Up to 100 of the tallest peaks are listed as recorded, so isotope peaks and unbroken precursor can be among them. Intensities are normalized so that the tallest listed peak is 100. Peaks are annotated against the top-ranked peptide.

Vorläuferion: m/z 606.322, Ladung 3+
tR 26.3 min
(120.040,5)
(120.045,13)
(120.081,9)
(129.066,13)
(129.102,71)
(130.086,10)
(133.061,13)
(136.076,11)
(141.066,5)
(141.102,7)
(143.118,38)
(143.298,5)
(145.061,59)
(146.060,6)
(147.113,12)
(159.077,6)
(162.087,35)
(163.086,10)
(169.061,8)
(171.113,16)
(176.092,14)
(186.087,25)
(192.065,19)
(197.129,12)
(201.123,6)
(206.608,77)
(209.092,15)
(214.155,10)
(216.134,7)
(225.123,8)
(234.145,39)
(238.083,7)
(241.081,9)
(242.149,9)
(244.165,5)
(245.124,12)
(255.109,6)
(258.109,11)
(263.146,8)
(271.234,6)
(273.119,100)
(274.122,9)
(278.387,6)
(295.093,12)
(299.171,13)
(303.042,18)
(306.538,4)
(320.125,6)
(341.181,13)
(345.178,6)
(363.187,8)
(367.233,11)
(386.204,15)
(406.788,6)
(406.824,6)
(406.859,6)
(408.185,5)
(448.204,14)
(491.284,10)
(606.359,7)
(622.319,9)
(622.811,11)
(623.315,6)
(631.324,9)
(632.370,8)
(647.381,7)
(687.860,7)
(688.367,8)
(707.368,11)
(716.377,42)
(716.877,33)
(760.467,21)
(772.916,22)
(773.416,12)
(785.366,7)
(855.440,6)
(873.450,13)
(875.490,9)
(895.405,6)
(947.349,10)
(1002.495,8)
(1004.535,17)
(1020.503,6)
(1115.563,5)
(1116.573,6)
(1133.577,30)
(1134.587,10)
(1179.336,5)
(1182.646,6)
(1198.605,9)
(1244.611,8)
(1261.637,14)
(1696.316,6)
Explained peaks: 147.113 [y1], 234.145 [y2], 363.187 [y3], 491.284 [y4], 647.381 [y5], 760.467 [y6], 875.490 [y7], 1004.535 [y8], 1133.577 [y9], 1261.637 [y10], 631.324 [y10++], 687.860 [y11++], 716.377 [y12++], 772.916 [y13++], 145.061 [b2], 273.119 [b3], 386.204 [b4], 129.102 [y1-H2O], 130.086 [y1-NH3], 216.134 [y2-H2O], 345.178 [y3-H2O], 1115.563 [y9-H2O], 1244.611 [y10-NH3], 622.319 [y10-H2O++], 622.811 [y10-NH3++], 707.368 [y12-H2O++], 255.109 [b3-H2O], 245.124 [a3], 143.118 [LG-CO internal], 171.113 [LG internal], 186.087 [GQ internal], 214.155 [QL-CO internal], 242.149 [QL internal], 258.109 [QE internal], 299.171 [GQL internal], 274.122 [b3 isotope], 623.315 [y10-NH3++ isotope], 688.367 [y11++ isotope], 716.877 [y12++ isotope], 773.416 [y13++ isotope], 1116.573 [y9-H2O isotope], 1134.587 [y9 isotope]
Top hit: SGQLGIQEEDLRKESK (99%)
Modifications: none; Formula: C75H129N23O29; Matched intensity: 59%; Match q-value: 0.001; Protein: Secretogranin-2 (SCG2, P13521); Residues: 285-300

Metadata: Sample species: Homo sapiens. Conditions of this sample: material: organoid conditioned medium; treatment: forskolin; dose: 10 µM; time: 24 h secretion after 5 days differentiation; extract: 10 kDa filtrate, endogenous peptides. Proteins were proteolysed with trypsin. Recorded with HCD fragmentation (instrument: Q Exactive HF).